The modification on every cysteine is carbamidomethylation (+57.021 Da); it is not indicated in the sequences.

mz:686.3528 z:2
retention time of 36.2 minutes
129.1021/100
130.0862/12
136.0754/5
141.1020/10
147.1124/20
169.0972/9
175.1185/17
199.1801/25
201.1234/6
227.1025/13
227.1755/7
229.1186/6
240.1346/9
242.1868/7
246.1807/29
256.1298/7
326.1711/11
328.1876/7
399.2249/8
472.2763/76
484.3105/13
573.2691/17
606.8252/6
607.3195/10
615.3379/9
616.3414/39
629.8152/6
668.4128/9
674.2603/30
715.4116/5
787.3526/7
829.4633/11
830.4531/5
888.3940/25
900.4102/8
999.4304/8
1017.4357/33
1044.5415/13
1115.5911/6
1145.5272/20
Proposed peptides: {"ILKEGDEDPEVK": 0.99}
Monoisotopic mass: 1370.6929 Da; Mass error: -1.4 ppm; Matched intensity: 65%; Bond coverage: 7 of 11; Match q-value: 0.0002; Neutral mass: 1370.691 Da; Order taken from the database: G5-D8, P9-E10
Fragment ions:
m/z 147.1124: y1
m/z 246.1807: y2
m/z 472.2763: y4
m/z 888.3940: y8
m/z 1017.4357: y9
m/z 1145.5272: y10
m/z 573.2691: y10^2
m/z 629.8152: y11^2
m/z 227.1755: b2
m/z 484.3105: b4
m/z 129.1021: y1-H2O
m/z 130.0862: y1-NH3
m/z 999.4304: y9-H2O
m/z 199.1801: a2
m/z 201.1234: internal-EV-CO
m/z 227.1025: internal-PE
m/z 229.1186: internal-EV
m/z 242.1868: internal-LK
m/z 326.1711: internal-PEV
Likely also present: SAPASQNVPLSGSR, charge 2, m/z 685.85; its peaks: y1 175.1185, b3 256.1298, y6 616.3414, y7 715.4116, y10 1044.5415

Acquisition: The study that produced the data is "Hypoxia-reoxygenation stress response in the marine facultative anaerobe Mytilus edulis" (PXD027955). Sample species: Mytilus edulis. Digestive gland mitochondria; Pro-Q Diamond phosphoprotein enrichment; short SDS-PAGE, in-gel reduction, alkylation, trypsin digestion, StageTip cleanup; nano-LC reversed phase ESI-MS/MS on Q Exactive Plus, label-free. Conditions of this sample: material: digestive gland mitochondria; extract: phosphoprotein enrichment; treatment: hypoxia-reoxygenation (10 min anoxia, 15 min reoxygenation). Proteins were cut into peptides with trypsin.